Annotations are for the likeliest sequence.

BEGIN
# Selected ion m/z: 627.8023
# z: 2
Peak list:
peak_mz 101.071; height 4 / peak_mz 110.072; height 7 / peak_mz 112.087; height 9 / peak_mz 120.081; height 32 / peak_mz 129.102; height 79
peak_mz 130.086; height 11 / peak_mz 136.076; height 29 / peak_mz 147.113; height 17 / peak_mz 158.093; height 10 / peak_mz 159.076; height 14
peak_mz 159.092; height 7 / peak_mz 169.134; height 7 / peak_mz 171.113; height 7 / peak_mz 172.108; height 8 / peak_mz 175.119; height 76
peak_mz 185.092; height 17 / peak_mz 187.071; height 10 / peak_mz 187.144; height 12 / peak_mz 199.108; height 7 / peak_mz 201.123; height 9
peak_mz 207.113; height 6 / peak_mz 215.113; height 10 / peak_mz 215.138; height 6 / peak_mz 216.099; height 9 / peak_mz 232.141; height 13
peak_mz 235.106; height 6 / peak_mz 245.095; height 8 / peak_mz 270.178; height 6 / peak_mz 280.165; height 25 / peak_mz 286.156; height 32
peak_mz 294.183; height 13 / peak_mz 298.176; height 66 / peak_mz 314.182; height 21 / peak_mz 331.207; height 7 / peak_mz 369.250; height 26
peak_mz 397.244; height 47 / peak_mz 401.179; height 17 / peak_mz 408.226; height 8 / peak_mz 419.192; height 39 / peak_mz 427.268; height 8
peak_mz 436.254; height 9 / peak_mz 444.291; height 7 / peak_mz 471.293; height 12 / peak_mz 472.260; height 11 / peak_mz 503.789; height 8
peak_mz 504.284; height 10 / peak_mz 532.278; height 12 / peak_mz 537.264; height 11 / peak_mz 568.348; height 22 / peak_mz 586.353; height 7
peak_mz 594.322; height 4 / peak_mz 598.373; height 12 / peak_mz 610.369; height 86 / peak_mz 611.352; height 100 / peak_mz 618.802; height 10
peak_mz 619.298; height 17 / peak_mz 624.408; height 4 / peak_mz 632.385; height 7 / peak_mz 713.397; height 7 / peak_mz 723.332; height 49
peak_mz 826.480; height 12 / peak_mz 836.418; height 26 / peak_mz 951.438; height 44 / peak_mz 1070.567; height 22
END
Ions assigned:
ion	m/z
y1	147.113
y2	294.183
y3	408.226
y4	537.264
y6	723.332
y7	836.418
y8	951.438
b3	419.192
b4	532.278
y1-H2O	129.102
y1-NH3	130.086
b2-H2O	286.156
b3-H2O	401.179
a4	504.284
parent-H2O++	618.802
parent-NH3++	619.298
imm F	120.081
Assignment: (fo)-FKDLGEENFK [0.90]
Chemical formula: C57H83N13O19; Share of listed intensity explained: 34%; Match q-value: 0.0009; From protein: Albumin (ALB, P02768); Residues: 35-44; Protein's organism: Homo sapiens

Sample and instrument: Biological source: Sordaria macrospora. Mycelium grown 3 d in liquid BMM; anti-TagRFP-T immunoprecipitation on Protein G Dynabeads; SDS-PAGE, lanes cut into 4 pieces, tryptic in-gel digestion, C18 StageTips; nanoLC C18 94 min gradient, Q Exactive HF, top10 HCD DDA; MaxQuant LFQ. The sample: material: mycelium; medium: biomalt maize medium (BMM), liquid; time: 3 days growth; extract: anti-TagRFP-T pulldown, in-gel tryptic digest. Enzyme: trypsin. Measurements were performed with Q Exactive HF as the instrument. Fragments with a clear isotope pattern were recalculated as singly charged ions.